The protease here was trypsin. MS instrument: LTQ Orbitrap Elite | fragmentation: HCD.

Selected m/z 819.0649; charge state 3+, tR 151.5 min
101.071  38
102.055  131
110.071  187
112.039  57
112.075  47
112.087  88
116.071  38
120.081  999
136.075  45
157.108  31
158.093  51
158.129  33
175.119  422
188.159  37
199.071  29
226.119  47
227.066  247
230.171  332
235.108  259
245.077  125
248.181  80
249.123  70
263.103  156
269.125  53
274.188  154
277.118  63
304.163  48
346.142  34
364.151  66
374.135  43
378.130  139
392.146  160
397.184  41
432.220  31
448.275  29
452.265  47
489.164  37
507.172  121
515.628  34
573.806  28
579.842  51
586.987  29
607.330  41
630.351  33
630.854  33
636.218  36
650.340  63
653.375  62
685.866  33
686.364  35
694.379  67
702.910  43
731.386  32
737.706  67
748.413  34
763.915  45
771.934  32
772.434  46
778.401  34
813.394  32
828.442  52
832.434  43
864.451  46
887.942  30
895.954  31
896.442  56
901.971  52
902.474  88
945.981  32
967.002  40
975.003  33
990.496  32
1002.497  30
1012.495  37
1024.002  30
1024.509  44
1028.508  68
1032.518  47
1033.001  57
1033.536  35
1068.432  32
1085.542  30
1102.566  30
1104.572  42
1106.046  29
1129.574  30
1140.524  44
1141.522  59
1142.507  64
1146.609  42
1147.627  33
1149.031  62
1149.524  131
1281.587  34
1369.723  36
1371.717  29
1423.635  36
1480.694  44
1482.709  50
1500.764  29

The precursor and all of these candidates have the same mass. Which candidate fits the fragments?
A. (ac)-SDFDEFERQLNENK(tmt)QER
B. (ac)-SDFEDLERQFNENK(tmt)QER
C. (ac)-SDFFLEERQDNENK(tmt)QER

(ac)-SDFDEFERQLNENK(tmt)QER, choice A. Totals of matched b and y ions: 19 for A, 13 for B and 12 for C.

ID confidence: confident, 99%
Matched peaks: 101.071 imm Q; 102.055 a1; 112.087 imm R-NH3; 120.081 imm F; 157.108 y1-H2O; 158.093 y1-NH3; 175.119 y1; 227.066 b2-H2O; 230.171 cleaved tag; 235.108 internal-DF-CO; 245.077 b2; 249.123 internal-EF-CO; 263.103 internal-DF; 277.118 internal-EF; 304.163 y2; 364.151 a3; 374.135 b3-H2O; 378.130 internal-DFD; 392.146 b3; 432.220 y3; 452.265 y5(2+); 489.164 b4-H2O; 507.172 b4; 573.806 y7(2+); 630.351 y8(2+); 630.854 y8(2+) isotope; 636.218 b5; 685.866 y9-NH3(2+); 686.364 y9-NH3(2+) isotope; 694.379 y9(2+); 737.706 y15(3+); 763.915 y10-NH3(2+); 772.434 y10(2+); 813.394 precursor-NH3(3+); 828.442 y11-NH3(2+); 901.971 y12-NH3(2+); 902.474 y12-NH3(2+) isotope; 975.003 y13(2+); 1012.495 b14(2+); 1024.002 y14-NH3(2+); 1024.509 y14-NH3(2+) isotope; 1032.518 y14(2+); 1068.432 b8; 1106.046 y15(2+); 1129.574 y7-NH3; 1146.609 y7; 1369.723 y9-H2O; 1423.635 b11